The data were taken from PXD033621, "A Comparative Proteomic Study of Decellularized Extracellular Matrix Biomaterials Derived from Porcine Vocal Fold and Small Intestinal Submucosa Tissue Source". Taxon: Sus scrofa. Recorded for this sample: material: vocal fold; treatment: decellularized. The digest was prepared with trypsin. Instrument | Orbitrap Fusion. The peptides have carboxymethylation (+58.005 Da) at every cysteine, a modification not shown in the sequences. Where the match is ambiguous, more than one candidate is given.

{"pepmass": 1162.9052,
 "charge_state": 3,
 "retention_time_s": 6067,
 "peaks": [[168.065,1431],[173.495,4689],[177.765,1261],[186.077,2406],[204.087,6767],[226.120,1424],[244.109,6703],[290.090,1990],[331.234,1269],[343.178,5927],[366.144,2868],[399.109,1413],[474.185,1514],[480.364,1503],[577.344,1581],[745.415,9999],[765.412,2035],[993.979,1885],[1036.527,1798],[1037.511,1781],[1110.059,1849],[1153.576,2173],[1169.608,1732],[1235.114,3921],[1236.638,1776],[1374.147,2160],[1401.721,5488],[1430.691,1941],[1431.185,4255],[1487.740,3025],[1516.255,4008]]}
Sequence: GWVLGLNN[Deamidated]YYSFASQQQKPEDTTIPSTELAK [65%]; else GWVLGLN[Deamidated]NYYSFASQQQKPEDTTIPSTELAK [25%]
Protein: 26S proteasome non-ATPase regulatory subunit 8 (PSMD8, A0A287B5Q7) | Residues: 308-338 | Taxon: Sus scrofa | Observed mass: 3485.694 Da
Ion assignments (first sequence): b2 244.109; y3 331.234; b3 343.178; y7 745.415; y14++ 765.412; y19++ 1036.527; y20++ 1110.059; y21++ 1153.576; y22++ 1235.114; y24++ 1374.147; y13 1401.721; y25++ 1431.185; y26++ 1487.740; y27++ 1516.255